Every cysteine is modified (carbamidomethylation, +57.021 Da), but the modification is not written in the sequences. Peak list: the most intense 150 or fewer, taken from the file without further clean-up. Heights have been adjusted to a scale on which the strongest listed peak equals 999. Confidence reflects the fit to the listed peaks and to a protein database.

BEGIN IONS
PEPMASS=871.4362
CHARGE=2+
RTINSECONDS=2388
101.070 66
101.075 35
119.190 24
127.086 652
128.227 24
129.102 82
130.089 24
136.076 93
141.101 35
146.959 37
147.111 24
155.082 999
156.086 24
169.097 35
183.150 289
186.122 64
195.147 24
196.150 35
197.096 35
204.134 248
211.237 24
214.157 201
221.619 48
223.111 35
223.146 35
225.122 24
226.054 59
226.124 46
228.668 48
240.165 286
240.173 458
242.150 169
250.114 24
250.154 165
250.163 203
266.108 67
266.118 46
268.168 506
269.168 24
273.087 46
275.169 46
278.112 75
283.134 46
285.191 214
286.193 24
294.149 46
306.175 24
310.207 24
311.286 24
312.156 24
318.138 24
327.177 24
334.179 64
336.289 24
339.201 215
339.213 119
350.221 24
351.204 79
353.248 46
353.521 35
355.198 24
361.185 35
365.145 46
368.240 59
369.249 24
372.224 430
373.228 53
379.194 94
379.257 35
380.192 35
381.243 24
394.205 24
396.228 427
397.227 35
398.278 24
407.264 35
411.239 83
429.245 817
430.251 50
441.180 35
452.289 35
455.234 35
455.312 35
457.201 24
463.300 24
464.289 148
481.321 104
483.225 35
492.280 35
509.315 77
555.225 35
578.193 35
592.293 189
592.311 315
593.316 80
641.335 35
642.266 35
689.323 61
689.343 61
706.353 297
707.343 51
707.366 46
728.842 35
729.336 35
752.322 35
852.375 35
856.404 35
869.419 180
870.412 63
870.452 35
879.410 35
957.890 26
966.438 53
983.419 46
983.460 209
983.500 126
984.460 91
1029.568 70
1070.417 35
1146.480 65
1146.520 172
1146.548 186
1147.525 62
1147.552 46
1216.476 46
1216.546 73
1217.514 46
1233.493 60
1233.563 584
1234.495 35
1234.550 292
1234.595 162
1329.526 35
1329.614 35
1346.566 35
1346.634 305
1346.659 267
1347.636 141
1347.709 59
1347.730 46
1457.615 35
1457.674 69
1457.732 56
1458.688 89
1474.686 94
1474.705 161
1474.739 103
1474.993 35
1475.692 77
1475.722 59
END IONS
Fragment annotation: 147.111 y1 +K | 204.134 y2 +G | 275.169 y3 +A | 372.224 y4 +P | 429.245 y5 +G | 592.311 y6 +Y | 706.353 y7 +N | 869.419 y8 +Y | 983.460 y9 +N | 1146.520 y10 +Y | 1233.563 y11 +S | 1346.634 y12 +I | 1474.705 y13 +Q | 155.082 b2 +GP | 268.168 b3 +I | 396.228 b4 +Q | 509.315 b5 +I | 129.102 y1-H2O | 130.089 y1-NH3 | 186.122 y2-H2O | 355.198 y4-NH3 | 689.323 y7-NH3 | 852.375 y8-NH3 | 966.438 y9-NH3 | 1216.546 y11-NH3 | 1329.614 y12-NH3 | 1457.674 y13-NH3 | 728.842 y13-H2O²⁺ | 729.336 y13-NH3²⁺ | 250.154 b3-H2O | 379.194 b4-NH3 | 492.280 b5-NH3 | 856.404 b8-NH3 | 127.086 a2 | 240.173 a3 | 481.321 a5 | 141.101 int PA-CO | 169.097 int PA | 214.157 int IQ-CO | 226.124 int GPA | 242.150 int IQ | 250.114 int YN-CO | 278.112 int YN | 339.201 int PIQ | 365.145 int SYN | 441.180 int YNY | 452.289 int PIQI | 555.225 int YNYN | 101.070 immonium Q | 136.076 immonium Y | 156.086 b2+i | 269.168 b3+i | 373.228 y4+i | 380.192 b4-NH3+i | 397.227 b4+i | 430.251 y5+i | 593.316 y6+i | 707.366 y7+i | 870.412 y8+i | 984.460 y9+i | 1147.525 y10+i | 1234.550 y11+i | 1347.636 y12+i | 1458.688 y13-NH3+i | 1475.692 y13+i
Top hit: GPIQISYNYNYGPAGK
Probability correct: 0.99
Modifications: none; Chemical formula: C80H116N20O24; Share of listed intensity explained: 66%; Bond coverage: 14 of 15; Measured neutral mass: 1740.858 Da

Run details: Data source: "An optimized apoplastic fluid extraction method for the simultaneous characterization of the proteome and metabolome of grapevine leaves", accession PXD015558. Biological source: Vitis vinifera. The study optimises a vacuum-infiltration-centrifugation method to extract apoplastic fluid from grapevine leaves for simultaneous proteome and metabolome profiling. Two cultivars, Trincadeira and Regent, were sampled from clonal plants. Proteins were fractionated by 1D gel and digested in-gel. The sample: material: leaf apoplastic fluid; extract: apoplastic proteins, methanol/ammonium acetate precipitated, in-gel trypsin digest. Protein digestion was performed with trypsin. The data come from TripleTOF 6600.